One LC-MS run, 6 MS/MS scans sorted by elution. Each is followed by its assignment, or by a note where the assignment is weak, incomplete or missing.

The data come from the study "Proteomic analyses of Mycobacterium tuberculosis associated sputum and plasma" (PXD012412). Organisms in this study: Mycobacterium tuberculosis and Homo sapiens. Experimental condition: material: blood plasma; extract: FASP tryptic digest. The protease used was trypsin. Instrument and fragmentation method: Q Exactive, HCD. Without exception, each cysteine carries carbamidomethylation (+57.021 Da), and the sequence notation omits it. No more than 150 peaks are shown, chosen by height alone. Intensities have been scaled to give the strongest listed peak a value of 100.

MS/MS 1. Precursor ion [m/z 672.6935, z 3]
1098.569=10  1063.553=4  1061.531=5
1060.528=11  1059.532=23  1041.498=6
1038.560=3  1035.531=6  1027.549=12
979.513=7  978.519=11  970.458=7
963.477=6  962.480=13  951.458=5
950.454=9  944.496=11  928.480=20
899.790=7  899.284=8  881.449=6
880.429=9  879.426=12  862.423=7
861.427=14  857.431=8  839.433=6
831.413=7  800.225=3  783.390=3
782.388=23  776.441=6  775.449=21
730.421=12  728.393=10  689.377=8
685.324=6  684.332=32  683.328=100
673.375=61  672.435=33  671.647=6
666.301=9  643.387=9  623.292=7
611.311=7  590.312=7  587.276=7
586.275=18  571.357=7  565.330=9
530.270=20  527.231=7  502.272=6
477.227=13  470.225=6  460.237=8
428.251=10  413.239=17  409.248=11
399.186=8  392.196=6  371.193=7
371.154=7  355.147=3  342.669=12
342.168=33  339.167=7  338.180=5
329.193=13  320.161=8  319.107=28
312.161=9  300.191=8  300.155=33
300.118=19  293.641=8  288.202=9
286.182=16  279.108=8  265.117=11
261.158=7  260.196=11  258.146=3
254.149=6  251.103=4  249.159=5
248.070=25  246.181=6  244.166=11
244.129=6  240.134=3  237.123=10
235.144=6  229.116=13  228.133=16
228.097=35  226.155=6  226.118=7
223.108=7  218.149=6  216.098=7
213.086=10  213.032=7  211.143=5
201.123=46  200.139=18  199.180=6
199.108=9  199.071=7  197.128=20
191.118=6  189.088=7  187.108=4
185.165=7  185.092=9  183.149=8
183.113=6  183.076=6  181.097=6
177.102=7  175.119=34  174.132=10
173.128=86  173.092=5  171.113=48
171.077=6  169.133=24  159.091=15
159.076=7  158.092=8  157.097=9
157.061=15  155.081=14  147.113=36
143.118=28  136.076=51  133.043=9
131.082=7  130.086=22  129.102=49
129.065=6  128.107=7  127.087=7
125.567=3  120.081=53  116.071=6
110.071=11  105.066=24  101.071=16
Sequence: TVVQPSVGAAAGPVVPPCPGR [0.90]
Species: Homo sapiens
Fragment assignments:
683.328 y6
173.128 a2
201.123 b2
175.119 y1
342.168 y6 2+
684.332 y6 isotope
586.275 y5
101.071 imm(Q)
228.133 internal VGA
329.193 y3
342.669 y6 2+ isotope
978.519 y9
428.251 b4
174.132 a2 isotope
133.043 imm(C(cam))
666.301 y6-NH3
158.092 y1-NH3
293.641 y5 2+
300.191 b3
226.118 internal AGP
587.276 y5 isotope
254.149 internal GPV
183.113 b2-H2O
1035.531 y10
244.129 internal SVG
1038.560 b12

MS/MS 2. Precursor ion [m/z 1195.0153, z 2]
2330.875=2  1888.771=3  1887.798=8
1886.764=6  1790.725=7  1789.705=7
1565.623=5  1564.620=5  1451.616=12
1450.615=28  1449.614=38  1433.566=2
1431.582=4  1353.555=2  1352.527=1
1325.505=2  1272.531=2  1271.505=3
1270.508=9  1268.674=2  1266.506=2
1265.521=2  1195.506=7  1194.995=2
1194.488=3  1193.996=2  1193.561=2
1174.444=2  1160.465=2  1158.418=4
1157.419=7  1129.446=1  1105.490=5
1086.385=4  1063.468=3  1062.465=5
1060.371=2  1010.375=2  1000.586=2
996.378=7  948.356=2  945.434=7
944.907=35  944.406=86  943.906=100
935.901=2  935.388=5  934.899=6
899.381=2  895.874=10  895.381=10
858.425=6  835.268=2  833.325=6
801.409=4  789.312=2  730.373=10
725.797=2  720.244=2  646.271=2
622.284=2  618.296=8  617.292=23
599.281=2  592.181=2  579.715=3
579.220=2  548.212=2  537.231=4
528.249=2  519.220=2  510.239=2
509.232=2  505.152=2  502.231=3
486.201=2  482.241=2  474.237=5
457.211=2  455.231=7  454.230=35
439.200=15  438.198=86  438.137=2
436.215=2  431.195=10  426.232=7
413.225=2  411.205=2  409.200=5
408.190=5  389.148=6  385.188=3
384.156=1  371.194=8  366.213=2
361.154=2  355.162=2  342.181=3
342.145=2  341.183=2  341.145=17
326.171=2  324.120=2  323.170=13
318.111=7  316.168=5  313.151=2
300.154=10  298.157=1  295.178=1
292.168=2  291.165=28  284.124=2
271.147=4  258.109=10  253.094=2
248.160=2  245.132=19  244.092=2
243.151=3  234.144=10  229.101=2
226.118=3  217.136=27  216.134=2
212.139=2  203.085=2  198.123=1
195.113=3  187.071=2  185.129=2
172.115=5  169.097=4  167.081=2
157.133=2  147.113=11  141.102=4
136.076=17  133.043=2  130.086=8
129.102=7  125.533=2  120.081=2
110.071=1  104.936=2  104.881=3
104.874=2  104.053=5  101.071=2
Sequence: unknown
Seems to contain ions of: MLADAPPQDPSCCSGALYYGSK (2+), giving y1 147.113, y2 234.144, b2 245.132, y3 291.165, b3 316.168, b4 431.195, y4 454.230, b5 502.231, y5 617.292, y6 730.373, y7 801.409, y11 1265.521, y13 1449.614

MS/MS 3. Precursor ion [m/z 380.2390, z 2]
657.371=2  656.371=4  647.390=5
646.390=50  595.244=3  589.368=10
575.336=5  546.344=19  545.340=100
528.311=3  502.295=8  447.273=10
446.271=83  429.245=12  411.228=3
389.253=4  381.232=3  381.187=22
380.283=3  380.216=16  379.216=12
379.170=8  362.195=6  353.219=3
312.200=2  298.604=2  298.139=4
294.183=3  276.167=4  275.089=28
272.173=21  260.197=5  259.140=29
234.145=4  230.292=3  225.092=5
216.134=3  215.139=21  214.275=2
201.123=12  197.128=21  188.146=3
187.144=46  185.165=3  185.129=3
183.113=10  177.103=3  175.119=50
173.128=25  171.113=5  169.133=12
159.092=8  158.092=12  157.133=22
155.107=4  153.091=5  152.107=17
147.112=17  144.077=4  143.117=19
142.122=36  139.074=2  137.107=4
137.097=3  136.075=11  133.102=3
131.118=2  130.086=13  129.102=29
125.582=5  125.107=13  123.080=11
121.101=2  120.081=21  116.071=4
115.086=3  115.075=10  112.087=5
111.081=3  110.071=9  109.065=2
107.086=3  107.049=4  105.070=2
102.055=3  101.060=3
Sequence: LTVGLTR [0.99]
Species: Homo sapiens
Fragment assignments:
545.340 y5
446.271 y4
175.119 y1
646.390 y6
187.144 a2
259.140 y2-NH3
173.128 internal TV-CO
215.139 b2
197.128 b2-H2O
546.344 y5 isotope
143.117 internal GL-CO
429.245 y4-NH3
201.123 internal TV
158.092 y1-NH3
183.113 internal TV-H2O
447.273 y4 isotope
112.087 imm(R-NH3)
171.113 internal GL
647.390 y6 isotope
276.167 y2
389.253 y3
353.219 b4-H2O
188.146 a2 isotope
528.311 y5-NH3

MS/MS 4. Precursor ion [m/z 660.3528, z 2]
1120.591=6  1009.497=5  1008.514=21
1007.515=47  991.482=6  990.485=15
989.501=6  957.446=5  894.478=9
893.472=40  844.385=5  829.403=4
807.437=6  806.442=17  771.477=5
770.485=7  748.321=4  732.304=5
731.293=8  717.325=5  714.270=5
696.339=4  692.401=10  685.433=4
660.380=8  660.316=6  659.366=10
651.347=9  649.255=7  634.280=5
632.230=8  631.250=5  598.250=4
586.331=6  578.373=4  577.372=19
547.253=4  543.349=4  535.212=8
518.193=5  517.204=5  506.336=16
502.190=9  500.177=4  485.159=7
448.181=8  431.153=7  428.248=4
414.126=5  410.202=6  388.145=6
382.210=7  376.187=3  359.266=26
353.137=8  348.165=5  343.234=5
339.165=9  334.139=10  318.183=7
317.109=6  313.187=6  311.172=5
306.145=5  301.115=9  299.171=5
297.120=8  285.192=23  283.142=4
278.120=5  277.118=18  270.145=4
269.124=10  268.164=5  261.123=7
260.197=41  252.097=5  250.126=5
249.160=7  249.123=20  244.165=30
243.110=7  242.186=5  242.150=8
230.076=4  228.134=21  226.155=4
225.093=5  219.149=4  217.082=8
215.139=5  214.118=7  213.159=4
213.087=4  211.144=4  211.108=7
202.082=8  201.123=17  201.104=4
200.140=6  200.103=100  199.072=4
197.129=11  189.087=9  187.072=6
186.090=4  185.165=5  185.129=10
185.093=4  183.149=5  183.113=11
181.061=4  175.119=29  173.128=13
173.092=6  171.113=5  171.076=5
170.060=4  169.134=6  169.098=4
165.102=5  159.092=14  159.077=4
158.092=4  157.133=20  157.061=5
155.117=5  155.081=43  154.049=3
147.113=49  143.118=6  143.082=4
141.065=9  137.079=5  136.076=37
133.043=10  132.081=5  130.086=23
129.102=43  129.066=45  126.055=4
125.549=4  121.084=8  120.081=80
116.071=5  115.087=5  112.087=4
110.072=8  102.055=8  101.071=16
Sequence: AGALNSNDAFVLK [0.99]
Fragment assignments:
200.103 b3
120.081 imm(F)
147.113 y1
1007.515 y9
129.066 b2
129.102 y1-H2O
260.197 y2
893.472 y8
359.266 y3
130.086 y1-NH3
285.192 a4
1008.514 y9 isotope
228.134 internal LN
157.133 internal AL-CO
577.372 y5
806.442 y7
101.071 a2
506.336 y4
990.485 y9-NH3
692.401 y6
334.139 internal DAF
185.129 internal AL
894.478 y8 isotope
301.115 internal NDA
651.347 p-H2O 2+
448.181 internal NDAF
202.082 internal NS
242.150 internal GAL
121.084 imm(F) isotope
431.153 internal NSND
318.183 internal AFV
410.202 b5-NH3
1120.591 y10
317.109 internal SND
388.145 internal SNDA
989.501 y9-H2O
200.140 internal LN-CO
991.482 y9-NH3 isotope
313.187 b4
187.072 internal DA
185.165 internal VL-CO
242.186 y2-H2O
299.171 internal ALN
159.077 internal DA-CO
201.104 b3 isotope
213.159 internal VL
578.373 y5 isotope
230.076 internal ND

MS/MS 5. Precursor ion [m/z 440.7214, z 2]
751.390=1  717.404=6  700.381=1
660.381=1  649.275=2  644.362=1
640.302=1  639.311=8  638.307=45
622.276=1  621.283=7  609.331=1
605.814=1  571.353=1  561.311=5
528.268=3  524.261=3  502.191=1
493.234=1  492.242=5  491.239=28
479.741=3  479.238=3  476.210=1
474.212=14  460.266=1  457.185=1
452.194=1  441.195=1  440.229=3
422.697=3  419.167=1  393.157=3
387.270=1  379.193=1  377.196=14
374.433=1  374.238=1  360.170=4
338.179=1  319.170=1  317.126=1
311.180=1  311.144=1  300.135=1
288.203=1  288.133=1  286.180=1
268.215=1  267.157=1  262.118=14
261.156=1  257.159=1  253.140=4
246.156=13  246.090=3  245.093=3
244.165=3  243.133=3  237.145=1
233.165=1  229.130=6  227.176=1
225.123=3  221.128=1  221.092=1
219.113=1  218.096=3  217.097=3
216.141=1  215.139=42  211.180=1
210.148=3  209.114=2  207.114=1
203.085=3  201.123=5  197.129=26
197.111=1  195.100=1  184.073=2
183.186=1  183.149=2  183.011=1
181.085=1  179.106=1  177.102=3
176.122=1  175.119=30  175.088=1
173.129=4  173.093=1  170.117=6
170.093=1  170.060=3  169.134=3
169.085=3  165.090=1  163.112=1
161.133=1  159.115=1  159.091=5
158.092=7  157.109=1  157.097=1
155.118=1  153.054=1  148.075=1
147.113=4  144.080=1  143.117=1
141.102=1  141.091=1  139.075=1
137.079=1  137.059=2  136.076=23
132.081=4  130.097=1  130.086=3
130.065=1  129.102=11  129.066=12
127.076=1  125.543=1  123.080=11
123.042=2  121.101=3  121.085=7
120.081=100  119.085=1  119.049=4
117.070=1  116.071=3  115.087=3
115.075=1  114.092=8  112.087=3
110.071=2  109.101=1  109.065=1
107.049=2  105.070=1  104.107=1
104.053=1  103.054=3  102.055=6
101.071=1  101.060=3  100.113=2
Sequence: EIFNMAR [0.99]
Species: Homo sapiens
Fragment assignments:
120.081 imm(F)
638.307 y5
215.139 a2
175.119 y1
491.239 y4
474.212 y4-NH3
377.196 y3
262.118 internal FN
246.156 y2
639.311 y5 isotope
158.092 y1-NH3
621.283 y5-NH3
121.085 imm(F) isotope
102.055 a1
229.130 y2-NH3
492.242 y4 isotope
360.170 y3-NH3
218.096 internal NM-CO
246.090 internal NM
112.087 imm(R-NH3)
243.133 b2
203.085 internal MA
225.123 b2-H2O
393.157 internal FNM
216.141 a2 isotope
311.144 y5-NH3 2+
751.390 y6
104.053 imm(M)
175.088 internal MA-CO
176.122 y1 isotope
317.126 internal NMA
157.109 y1-H2O

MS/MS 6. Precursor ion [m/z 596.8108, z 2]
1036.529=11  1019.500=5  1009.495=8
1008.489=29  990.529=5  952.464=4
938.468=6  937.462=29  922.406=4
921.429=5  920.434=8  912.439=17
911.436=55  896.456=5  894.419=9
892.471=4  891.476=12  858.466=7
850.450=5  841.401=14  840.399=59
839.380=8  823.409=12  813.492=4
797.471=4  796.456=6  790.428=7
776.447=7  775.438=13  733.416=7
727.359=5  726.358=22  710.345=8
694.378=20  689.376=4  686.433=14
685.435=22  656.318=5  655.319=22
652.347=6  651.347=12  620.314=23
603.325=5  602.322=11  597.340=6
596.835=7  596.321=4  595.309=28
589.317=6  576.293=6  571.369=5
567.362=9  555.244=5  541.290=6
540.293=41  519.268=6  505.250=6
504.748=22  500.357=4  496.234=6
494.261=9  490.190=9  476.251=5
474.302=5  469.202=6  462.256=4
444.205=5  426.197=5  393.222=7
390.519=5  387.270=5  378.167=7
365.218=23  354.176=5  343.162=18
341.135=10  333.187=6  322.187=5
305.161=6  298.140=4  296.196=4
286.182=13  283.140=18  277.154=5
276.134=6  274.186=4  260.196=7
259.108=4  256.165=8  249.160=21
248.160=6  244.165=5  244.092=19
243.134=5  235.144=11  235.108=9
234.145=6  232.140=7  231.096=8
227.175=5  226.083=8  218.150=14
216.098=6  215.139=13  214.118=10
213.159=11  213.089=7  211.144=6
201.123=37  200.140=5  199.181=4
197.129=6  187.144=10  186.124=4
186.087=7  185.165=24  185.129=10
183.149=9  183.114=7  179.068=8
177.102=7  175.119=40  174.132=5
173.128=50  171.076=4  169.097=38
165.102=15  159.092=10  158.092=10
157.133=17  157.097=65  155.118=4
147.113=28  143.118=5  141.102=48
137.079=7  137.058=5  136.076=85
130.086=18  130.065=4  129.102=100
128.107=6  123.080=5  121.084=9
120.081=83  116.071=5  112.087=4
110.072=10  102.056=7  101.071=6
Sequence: IAPANADFAFR [0.99]
Species: Homo sapiens
Fragment assignments:
120.081 imm(F)
840.399 y7
911.436 y8
540.293 y4
175.119 y1
1008.489 y9
726.358 y6
504.748 y9 2+
655.319 y5
283.140 internal PAN
157.133 a2
912.439 y8 isotope
841.401 y7 isotope
185.129 b2
158.092 y1-NH3
121.084 imm(F) isotope
1009.495 y9 isotope
393.222 y3
496.234 y9-NH3 2+
505.250 y9 2+ isotope
305.161 y2-NH3
469.202 internal PANAD
322.187 y2
727.359 y6 isotope
354.176 internal APAN
656.318 y5 isotope
112.087 imm(R-NH3)